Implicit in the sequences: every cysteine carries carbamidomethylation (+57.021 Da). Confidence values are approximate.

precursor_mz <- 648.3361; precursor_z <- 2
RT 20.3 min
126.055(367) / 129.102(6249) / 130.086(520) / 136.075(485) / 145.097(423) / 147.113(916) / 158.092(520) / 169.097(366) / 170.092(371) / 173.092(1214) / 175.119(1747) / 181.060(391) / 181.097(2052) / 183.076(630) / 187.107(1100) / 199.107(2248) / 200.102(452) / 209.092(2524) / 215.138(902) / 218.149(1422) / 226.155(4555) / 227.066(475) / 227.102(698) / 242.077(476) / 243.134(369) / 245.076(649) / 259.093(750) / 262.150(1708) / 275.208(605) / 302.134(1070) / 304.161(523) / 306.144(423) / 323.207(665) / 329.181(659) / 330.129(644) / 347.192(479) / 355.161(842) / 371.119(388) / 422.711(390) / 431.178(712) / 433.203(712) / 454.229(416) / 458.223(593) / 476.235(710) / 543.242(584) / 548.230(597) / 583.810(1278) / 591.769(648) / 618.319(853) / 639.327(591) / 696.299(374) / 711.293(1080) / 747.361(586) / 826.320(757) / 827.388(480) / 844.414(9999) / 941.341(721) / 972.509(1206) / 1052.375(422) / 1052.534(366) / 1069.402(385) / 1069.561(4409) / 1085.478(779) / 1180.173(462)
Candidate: EPPKPEQVESR
Conf.: 0.99
Share of listed intensity explained: 51%; Cleavages seen: 8 of 10; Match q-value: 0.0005; From protein: Perilipin-3 (PLIN3, O60664)
Ions assigned: 158.092 [y1-NH3]; 175.119 [y1]; 199.107 [a2]; 209.092 [b2-H2O]; 226.155 [internal PK]; 227.102 [b2]; 262.150 [y2]; 306.144 [b3-H2O]; 323.207 [internal PPK]; 355.161 [internal PEQ]; 422.711 [y7++]; 454.229 [internal PEQV]; 583.810 [y10++]; 618.319 [y5]; 639.327 [parent-H2O++]; 747.361 [y6]; 827.388 [y7-NH3]; 844.414 [y7]; 972.509 [y8]; 1052.534 [y9-NH3]; 1069.561 [y9]

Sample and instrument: Organism(s): Homo sapiens. Conditions of this sample: strain: OCI-AML5; material: cells. Proteins were digested with trypsin. Instrument: Q Exactive HF (fragmentation by HCD).